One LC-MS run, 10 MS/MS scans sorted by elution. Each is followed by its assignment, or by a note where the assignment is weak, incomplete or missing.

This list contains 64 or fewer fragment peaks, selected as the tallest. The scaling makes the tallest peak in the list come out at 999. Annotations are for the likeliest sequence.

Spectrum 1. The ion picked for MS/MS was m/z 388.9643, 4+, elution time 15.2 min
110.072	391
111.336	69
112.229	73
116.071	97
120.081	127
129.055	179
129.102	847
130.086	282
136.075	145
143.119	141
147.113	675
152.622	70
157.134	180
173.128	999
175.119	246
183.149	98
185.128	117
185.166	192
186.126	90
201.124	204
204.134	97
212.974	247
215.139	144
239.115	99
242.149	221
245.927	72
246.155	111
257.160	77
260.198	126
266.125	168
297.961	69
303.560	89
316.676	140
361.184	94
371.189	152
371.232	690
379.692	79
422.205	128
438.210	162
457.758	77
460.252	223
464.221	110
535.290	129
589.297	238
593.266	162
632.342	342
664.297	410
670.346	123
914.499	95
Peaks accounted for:
y1 +K 147.113
y4 +SGM 422.205
y5 +L 535.290
y6 +P 632.342
y6++ 316.676
y9 +PGK 914.499
y9++ 457.758
b2 +TV 201.124
y1-H2O 129.102
y1-NH3 130.086
a2 173.128
int(ATHQ) 438.210
int(THQP) 464.221
immonium H 110.072
Peptide call: TVATHQPGKPLSGMK selected as M+1, high
Molecular formula: C67H114N20O20S
Calculated monoisotopic mass: 1550.8239 Da

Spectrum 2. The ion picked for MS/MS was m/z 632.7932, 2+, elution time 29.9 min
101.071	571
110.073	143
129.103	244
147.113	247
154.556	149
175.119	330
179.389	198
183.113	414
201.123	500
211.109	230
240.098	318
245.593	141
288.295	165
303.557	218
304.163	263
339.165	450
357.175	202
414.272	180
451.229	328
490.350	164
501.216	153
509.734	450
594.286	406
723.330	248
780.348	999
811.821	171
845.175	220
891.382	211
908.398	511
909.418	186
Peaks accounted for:
y1 +R 175.119
y2 +E 304.163
y3 +F 451.229
y4 +E[Methyl] 594.286
y5 +E 723.330
y6 +G 780.348
y7 +Q 908.398
b3 +EVQ 357.175
y7-NH3 891.382
y8-H2O++ 509.734
b2-H2O 211.109
b3-H2O 339.165
a2 201.123
immonium Q 101.071
Peptide call: EVQQGEE[Methyl]FER, high
Molecular formula: C53H81N15O21
Calculated monoisotopic mass: 1263.5731 Da

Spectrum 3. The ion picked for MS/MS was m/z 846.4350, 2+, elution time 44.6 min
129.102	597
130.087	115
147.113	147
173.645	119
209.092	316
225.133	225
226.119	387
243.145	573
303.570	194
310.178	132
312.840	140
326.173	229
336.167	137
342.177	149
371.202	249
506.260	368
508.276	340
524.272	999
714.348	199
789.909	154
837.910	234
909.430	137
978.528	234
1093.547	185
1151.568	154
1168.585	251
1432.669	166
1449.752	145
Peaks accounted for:
y1 +K 147.113
y2 +Y 310.178
y4 +P[Oxidation]T 524.272
y8 978.528
y9 +D 1093.547
b2 +NK 243.145
b3 +Q 371.202
b6 +DLD 714.348
b10 1168.585
y1-H2O 129.102
y1-NH3 130.087
y4-H2O 506.260
y12-NH3 1432.669
b2-H2O 225.133
b2-NH3 226.119
b10-NH3 1151.568
precursor-NH3++ 837.910
int(INN) 342.177
Peptide call: NKQDLDINNIP[Oxidation]TYK, moderate

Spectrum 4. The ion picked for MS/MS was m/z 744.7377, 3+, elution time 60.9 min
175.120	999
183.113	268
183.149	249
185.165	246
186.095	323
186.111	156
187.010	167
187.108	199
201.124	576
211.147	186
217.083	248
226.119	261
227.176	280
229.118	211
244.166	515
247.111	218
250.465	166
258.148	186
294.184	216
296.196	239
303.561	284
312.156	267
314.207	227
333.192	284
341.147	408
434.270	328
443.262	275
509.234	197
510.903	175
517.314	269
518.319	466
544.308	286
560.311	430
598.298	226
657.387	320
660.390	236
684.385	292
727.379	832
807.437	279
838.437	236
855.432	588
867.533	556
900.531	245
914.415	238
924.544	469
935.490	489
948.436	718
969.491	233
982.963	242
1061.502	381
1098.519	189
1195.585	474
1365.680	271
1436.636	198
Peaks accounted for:
y4 443.262
y5 +T 544.308
y6 +I 657.387
y8 +PL 867.533
y8++ 434.270
y9 +G 924.544
b7 727.379
b8 +Q 855.432
b12 1195.585
b12++ 598.298
b14 +LG 1365.680
y2-NH3 201.124
b19-NH3++ 935.490
int(PGA) 226.119
int(DQP) 341.147
Peptide call: LRVN[Deamidated]AGDQPGADLGPLITPQAK, moderate

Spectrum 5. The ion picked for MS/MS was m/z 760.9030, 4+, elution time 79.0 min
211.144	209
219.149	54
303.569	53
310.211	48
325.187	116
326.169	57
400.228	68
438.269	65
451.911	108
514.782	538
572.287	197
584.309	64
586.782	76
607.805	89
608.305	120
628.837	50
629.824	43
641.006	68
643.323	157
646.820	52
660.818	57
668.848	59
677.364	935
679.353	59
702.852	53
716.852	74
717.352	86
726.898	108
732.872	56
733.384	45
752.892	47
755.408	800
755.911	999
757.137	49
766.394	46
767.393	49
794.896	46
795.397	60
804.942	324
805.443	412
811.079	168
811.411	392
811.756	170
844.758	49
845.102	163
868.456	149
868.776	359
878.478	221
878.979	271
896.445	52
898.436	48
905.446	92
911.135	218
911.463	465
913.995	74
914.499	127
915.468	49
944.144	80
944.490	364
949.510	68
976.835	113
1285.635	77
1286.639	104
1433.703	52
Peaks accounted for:
y4 400.228
y10++ 514.782
y12++ +LD 628.837
y13++ +P 677.364
y13+++ 451.911
y14++ +V 726.898
y15++ +G 755.408
y16++ +V 804.942
y17++ +F 878.478
y18++ +A 913.995
y19++ +A 949.510
y24+++ 811.079
y25+++ +T 844.758
y27+++ +QA 911.135
y28+++ +V 944.144
b2 +LP 211.144
b3 +V 310.211
b4 +Q 438.269
b13 1285.635
y13-NH3++ 668.848
b9-NH3 898.436
int(PVQ) 325.187
int(PLD) 326.169
y15++ isotope 755.911
y16++ isotope 805.443
y24+++ isotope 811.411
y17++ isotope 878.979
y27+++ isotope 911.463
y18++ isotope 914.499
b13 isotope 1286.639
Peptide call: LPVQATPEGLDAAFVGVPLDIGTSNRPGAR plus a sodium ion in place of a proton (+21.982 Da), site not determined, high

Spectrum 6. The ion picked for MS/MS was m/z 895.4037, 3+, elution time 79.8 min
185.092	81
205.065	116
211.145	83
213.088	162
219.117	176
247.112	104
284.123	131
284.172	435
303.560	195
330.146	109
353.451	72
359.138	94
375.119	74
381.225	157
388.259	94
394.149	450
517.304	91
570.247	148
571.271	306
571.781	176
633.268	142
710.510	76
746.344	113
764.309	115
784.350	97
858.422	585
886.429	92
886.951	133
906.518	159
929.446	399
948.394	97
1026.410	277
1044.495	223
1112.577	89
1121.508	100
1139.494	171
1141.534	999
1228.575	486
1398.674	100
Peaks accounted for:
y4 388.259
y5 +E 517.304
y8 +PED 858.422
y9 +A 929.446
y10 +D 1044.495
y11 +P 1141.534
y11++ 571.271
y12 +S 1228.575
y14 +GL 1398.674
b3 +M[Dioxidation]VM 394.149
b6 +PSW 764.309
b8 +FD 1026.410
b9 +L 1139.494
int(PS) 185.092
int(M[Oxidation]G) 205.065
int(PD) 213.088
int(PDA) 284.123
int(PSWFD) 633.268
Peptide call: M[Dioxidation]VMPSWFDLM[Oxidation]GLSPDAPEDEAGIK, low; alternatively MVM[Dioxidation]PSWFDLM[Oxidation]GLSPDAPEDEAGIK, very low

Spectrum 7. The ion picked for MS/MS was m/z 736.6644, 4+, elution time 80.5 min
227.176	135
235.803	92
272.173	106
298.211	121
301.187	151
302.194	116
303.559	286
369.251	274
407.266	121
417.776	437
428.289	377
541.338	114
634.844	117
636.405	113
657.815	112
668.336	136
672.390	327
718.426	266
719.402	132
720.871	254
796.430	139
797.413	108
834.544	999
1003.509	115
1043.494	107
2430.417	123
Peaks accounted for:
y4 428.289
y8 834.544
y8++ 417.776
b2 +LI 227.176
b3 +A 298.211
b4 +A 369.251
b7-H2O 636.405
int(PPLV) 407.266
int(PSQQVQ) 668.336
Peptide call: LIAALATPSQQVQESVANC[Propionamide]LPPLVPAIK selected as M+1, low

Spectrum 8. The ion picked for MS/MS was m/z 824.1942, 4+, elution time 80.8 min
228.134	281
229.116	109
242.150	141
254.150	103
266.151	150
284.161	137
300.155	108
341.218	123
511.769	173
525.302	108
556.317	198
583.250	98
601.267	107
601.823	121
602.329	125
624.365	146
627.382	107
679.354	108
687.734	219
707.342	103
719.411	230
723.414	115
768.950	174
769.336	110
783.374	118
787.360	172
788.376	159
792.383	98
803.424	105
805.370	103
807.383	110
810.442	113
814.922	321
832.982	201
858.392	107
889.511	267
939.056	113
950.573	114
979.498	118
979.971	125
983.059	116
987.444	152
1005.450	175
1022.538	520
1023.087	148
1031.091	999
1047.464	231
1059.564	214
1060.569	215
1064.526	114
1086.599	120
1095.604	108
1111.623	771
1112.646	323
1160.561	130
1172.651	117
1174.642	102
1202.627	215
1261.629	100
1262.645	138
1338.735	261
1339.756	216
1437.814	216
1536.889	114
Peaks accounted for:
y9 1111.623
y9++ 556.317
y11 +NL 1338.735
y12 +V 1437.814
y12++ 719.411
y13 +V 1536.889
y13++ 768.950
y14++ +Q 832.982
y15++ +L 889.511
y16++ +V 939.056
y18++ +PS 1031.091
y18+++ 687.734
b7 805.370
b9 +AE 1005.450
y19-NH3++ 1086.599
b5-H2O 601.267
b7-H2O 787.360
b8-H2O 858.392
b9-H2O 987.444
int(VQ) 228.134
int(EV) 229.116
int(LQ) 242.150
int(PSV-H2O) 266.151
int(PSV) 284.161
int(VAE) 300.155
int(VLQ) 341.218
int(PSVLQ) 525.302
Peptide call: ETWTTSVAEVQPSVLQVVNLPLVERPVC[Propionamide]K selected as M+1, moderate; alternatively ETWTTSVAEVQ[Deamidated]PSVLQVVNLPLVERPVC[Propionamide]K, very low

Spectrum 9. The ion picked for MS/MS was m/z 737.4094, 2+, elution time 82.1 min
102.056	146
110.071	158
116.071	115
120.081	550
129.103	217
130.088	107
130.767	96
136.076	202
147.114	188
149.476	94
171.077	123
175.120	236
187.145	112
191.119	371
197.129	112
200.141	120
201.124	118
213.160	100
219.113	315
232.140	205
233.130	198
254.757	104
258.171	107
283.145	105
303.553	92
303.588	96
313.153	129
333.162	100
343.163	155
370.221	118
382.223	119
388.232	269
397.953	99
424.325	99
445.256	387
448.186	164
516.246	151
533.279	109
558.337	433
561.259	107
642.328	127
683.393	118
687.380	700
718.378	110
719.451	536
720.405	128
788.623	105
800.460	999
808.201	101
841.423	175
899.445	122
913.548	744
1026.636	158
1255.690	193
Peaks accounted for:
y1 +R 175.120
y2 +G 232.140
y4 +GV 388.232
y5 +G 445.256
y6 +L 558.337
y7 +Q[Deamidated] 687.380
y8 +L 800.460
y9 +L 913.548
y10 +L 1026.636
y12 +ND 1255.690
b2 +AF 219.113
b3 +N 333.162
b4 +D 448.186
b5 +L 561.259
y4-H2O 370.221
b8-NH3 899.445
a2 191.119
int(NDL) 343.163
immonium F 120.081
Peptide call: AFNDLLLQ[Deamidated]LGGVGR, high; alternatively AFNDILLQ[Deamidated]LGGVGR, very low
Molecular formula: C66H108N18O20
Calculated monoisotopic mass: 1472.7987 Da

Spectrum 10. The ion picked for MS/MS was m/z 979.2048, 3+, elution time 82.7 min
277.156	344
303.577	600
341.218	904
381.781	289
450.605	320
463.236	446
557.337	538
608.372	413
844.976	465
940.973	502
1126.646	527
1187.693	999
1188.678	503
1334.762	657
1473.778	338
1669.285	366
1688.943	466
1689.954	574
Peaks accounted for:
y3 +PPK 341.218
y6 +PVA 608.372
y11 1187.693
y12 +F 1334.762
y16 1688.943
y16++ 844.976
b2 +LY 277.156
b3 +W 463.236
y16 isotope 1689.954
Peptide call: LYWLQVDSQLPGTVFPVVFHPVAPPK selected as M+1, high
Molecular formula: C144H212N32O34
Calculated monoisotopic mass: 2933.5844 Da

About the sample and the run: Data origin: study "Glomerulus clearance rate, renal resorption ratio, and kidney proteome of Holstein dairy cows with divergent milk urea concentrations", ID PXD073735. The sample under study is from Bos taurus. Conditions of this sample: strain: German Holstein; material: kidney cortex and medulla; medium: total mixed ration, 15% crude protein. The digest was prepared with trypsin. MS used: Q Exactive HF.